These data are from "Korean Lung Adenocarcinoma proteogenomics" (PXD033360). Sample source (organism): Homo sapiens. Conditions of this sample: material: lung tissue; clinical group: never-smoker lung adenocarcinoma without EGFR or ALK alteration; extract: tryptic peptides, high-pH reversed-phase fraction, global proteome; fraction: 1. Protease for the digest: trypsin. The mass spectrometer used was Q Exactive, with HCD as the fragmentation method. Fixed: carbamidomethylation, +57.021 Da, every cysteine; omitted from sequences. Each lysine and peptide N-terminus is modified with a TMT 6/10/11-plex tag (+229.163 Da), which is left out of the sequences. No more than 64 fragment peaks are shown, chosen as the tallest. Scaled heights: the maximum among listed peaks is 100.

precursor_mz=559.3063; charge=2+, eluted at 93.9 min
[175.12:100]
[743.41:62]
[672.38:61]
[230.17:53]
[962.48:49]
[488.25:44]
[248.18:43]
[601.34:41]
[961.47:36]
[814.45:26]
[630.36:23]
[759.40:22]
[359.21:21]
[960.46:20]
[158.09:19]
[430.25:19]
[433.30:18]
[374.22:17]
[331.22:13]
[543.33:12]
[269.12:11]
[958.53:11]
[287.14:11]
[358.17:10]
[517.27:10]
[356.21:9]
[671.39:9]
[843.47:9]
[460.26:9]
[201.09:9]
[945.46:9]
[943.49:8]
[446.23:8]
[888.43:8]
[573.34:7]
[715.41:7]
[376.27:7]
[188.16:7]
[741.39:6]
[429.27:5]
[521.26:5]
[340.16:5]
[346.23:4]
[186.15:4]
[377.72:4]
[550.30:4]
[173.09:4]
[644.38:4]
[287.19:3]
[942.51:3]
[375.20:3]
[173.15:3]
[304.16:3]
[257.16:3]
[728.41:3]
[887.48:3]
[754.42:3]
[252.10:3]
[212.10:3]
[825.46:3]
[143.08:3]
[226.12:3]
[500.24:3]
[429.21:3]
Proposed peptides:
#1 EALEAAER - near certain, 99%
Elemental formula: C44[13C]4H81N12[15N]O17 | Monoisotopic mass: 1116.5978 Da | Precursor error: +0.2 ppm | Share of listed intensity explained: 52% | Bond coverage: 7 of 7 | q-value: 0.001 | Organism: Homo sapiens | Neutral mass: 1116.598 Da
Interpreted peaks: 143.08 = int(AA), 158.09 = y1-NH3, 173.09 = int(EA-CO), 175.12 = y1, 201.09 = int(EA), 230.17 = cleaved tag, 287.14 = y2-NH3, 304.16 = y2, 331.22 = a1, 358.17 = y3-NH3, 359.21 = b1, 375.20 = y3, 429.21 = y4-NH3, 430.25 = b2, 446.23 = y4, 543.33 = b3, 550.30 = parent-H2O²⁺, 644.38 = a4, 672.38 = b4, 715.41 = a5, 741.39 = y7-H2O, 743.41 = b5, 759.40 = y7, 814.45 = b6, 943.49 = b7